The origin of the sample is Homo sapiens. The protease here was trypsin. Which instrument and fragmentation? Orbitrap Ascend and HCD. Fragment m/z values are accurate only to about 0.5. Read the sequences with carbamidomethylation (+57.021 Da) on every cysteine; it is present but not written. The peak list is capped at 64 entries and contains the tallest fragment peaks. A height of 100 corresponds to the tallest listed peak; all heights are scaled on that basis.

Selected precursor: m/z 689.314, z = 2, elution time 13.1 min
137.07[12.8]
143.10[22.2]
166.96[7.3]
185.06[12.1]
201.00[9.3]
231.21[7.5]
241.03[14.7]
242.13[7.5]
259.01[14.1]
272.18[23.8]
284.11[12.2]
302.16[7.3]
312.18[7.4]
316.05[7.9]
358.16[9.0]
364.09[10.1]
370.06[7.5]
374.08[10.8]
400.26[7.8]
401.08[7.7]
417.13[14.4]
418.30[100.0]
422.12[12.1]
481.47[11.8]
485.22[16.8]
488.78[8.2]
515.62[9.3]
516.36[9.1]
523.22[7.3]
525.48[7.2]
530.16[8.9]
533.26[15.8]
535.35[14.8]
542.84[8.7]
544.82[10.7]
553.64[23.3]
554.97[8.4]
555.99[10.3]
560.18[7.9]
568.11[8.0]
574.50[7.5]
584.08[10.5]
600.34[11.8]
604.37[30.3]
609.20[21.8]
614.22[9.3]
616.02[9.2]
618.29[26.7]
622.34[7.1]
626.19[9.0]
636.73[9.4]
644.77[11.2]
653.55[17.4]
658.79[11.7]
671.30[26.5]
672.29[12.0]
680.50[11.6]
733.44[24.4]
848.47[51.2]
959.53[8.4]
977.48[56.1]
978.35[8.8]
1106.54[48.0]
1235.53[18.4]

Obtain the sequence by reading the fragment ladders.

The precursor is at m/z 689.314, its charge is 2+, and its neutral mass is 1376.613 Da.

Stepping through the y ions from the C-terminus, beginning from water plus a proton (19.018):
y ion 185.06: +166.04 = a stretch that the mass alone does not identify
y ion 418.30: +233.24 = a stretch that the mass alone does not identify
y ion 533.26: +114.96 = D
y ion 604.37: +71.11 = A
y ion 733.44: +129.07 = E
y ion 848.47: +115.03 = D
y ion 977.48: +129.01 = E
y ion 1106.54: +129.06 = E
y ion 1235.53: +128.99 = E
From the last y ion up to MH+: 142.09 = a gap consistent with A + A

Stepping through the b ions from the N-terminus, beginning from a proton (1.007):
b2 143.10: +142.09 = a gap consistent with A + A
b3 272.18: +129.08 = E
b5 530.16: +257.98 = a gap consistent with E + E

Together the steps give [142.09 Da]EEEDEAD[233.24 Da][166.04 Da], with each open stretch written as its mass.

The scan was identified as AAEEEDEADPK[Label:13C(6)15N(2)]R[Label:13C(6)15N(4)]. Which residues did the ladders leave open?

- AA: calculated 142.074, observed 142.09
- PK[Label:13C(6)15N(2)]: calculated 233.162, observed 233.24
- R[Label:13C(6)15N(4)]: calculated 166.109, observed 166.04
Peptide mass: 1376.617 Da (calculated).

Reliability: 99%
Interpreted peaks: 143.10: b2; 185.06: y1; 272.18: b3; 400.26: y3-H2O; 418.30: y3; 516.36: y4-NH3; 530.16: b5; 533.26: y4; 604.37: y5; 618.29: y10 2+; 680.50: prec-H2O 2+; 733.44: y6; 848.47: y7; 977.48: y8; 978.35: y8 isotope; 1106.54: y9; 1235.53: y10